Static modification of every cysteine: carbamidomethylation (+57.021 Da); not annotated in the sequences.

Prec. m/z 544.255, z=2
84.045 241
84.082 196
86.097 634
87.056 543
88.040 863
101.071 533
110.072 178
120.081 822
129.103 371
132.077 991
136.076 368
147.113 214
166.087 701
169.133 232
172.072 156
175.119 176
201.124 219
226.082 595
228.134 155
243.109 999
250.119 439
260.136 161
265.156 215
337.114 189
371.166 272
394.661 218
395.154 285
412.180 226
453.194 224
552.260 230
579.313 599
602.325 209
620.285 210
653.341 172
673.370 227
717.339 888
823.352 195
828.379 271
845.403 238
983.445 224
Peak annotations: 166.09 [y_1+] | 265.16 [y_2+] | 620.29 [y_5+] | 717.34 [y_6+] | 845.40 [y_7+] | 243.11 [b_2+] | 371.17 [b_3+] | 823.35 [b_7+] | 412.18 [b_7++] | 653.34 [y_6-CH4SO+] | 828.38 [y_7-NH3+] | 226.08 [b_2-NH3+] | 87.06 [a_1+] | 453.19 [internal PHAM[+15.9949]] | 552.26 [internal PHAM[+15.9949]V] | 84.05 [Q-NH3 immonium] | 101.07 [Q immonium] | 110.07 [H immonium] | 120.08 [F immonium]
Best hit: NQQPHAM[+15.9949]VF, 99%
Modified residues: oxidation on M7; Elemental formula: C47H70N14O14S; Calculated monoisotopic mass: 1086.4917 Da; Intensity explained: 52%; Bond coverage: 5 of 8; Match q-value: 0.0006; Measured neutral mass: 1086.495 Da; Order not shown by the fragments: N1-Q2, H5-M7

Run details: The study's record names Caenorhabditis briggsae and Pristionchus pacificus. Experimental condition: material: whole animals (gravid adults); genotype: wild type; treatment: IgG control (rabbit IgG); time: adult; extract: immunoprecipitation. Digestion protease: trypsin. Fragment spectra were generated by HCD and measured on Q Exactive Plus.